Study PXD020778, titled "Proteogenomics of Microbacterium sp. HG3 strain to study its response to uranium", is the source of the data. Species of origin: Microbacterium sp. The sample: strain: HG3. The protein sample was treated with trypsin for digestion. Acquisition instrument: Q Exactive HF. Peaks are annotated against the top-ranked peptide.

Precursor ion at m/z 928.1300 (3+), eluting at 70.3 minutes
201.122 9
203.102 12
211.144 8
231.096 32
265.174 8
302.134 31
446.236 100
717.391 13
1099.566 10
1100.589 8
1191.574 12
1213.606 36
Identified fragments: y4 446.236; y7 717.391; y11 1099.566; y12 1213.606; internal-VT 201.122; internal-PI 211.144
Peptide: M[Oxidation]LNGLHDVTDGTVTVNGDPITGIPSSR, 60%